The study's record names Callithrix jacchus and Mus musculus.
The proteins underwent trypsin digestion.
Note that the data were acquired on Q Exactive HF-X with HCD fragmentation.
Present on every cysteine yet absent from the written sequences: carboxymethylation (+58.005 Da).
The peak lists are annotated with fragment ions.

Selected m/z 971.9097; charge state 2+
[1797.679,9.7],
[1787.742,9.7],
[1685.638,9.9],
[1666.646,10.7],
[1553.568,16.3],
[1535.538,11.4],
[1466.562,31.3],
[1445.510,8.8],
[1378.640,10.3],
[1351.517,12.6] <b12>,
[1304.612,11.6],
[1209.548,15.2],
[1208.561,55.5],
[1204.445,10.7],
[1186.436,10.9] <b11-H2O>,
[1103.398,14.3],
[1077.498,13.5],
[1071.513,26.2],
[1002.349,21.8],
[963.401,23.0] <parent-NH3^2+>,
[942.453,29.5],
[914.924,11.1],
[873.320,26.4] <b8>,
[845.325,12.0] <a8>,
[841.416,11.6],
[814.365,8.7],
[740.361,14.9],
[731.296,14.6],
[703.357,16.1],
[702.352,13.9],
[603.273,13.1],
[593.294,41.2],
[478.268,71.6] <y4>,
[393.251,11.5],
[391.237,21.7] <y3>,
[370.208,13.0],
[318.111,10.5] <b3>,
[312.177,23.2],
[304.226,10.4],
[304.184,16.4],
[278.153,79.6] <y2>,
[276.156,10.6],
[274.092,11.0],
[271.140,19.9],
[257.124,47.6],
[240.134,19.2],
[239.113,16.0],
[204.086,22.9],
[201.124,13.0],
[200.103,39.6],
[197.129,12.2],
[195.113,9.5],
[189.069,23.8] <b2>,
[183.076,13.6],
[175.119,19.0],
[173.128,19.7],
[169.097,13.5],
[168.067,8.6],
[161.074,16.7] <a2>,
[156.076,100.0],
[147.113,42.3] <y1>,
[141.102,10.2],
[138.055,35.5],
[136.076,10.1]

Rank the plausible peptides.
GMESCGIHETTFNSIMK, 0.90

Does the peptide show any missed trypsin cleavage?
None.